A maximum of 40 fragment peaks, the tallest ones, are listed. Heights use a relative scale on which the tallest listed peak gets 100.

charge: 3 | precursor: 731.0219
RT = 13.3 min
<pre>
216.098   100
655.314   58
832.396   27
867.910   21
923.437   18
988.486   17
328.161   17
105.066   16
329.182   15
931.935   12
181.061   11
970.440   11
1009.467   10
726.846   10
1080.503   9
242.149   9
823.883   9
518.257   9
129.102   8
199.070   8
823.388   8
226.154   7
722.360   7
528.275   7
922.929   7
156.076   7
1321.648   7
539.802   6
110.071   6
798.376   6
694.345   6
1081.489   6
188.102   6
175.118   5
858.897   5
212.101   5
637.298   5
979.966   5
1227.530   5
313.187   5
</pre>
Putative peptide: SQIQAPNPKQEPW(diox)HGENAK
Confidence: fairly confident
Mods: dioxidation on W13 | Precursor mass error: -0.7 ppm | Matched intensity: 83% | Bonds covered: 9 of 18 | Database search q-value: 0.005 | Residues whose order the peaks leave open: S1-Q2, P6-N7, P8-K9, Q10-E11, P12-W13, G15-K19
Fragment matches: 110.071: Imm-H; 129.102: y1-H2O+; 188.102: a2+; 199.070: b2-NH3+; 212.101: int(PN); 216.098: b2+; 226.154: int(PK); 242.149: int(QI); 313.187: int(IQA); 328.161: y6++; 329.182: b3+; 518.257: y5+; 528.275: b5+; 637.298: y6-H2O+; 655.314: y6+; 726.846: y12++; 798.376: int(PKQEPW(diox)); 823.388: y14-H2O++; 823.883: y14-NH3++; 832.396: y14++; 858.897: y15-H2O++; 867.910: y15++; 922.929: y16-H2O++; 923.437: y16-NH3++; 931.935: y16++; 970.440: y8+; 979.966: y17-NH3++; 988.486: y17++; 1227.530: y10+

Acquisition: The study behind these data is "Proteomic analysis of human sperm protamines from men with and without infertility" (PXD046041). The sample was prepared from Homo sapiens. Cleaved with trypsin. Note that the instrument was Orbitrap Fusion Lumos.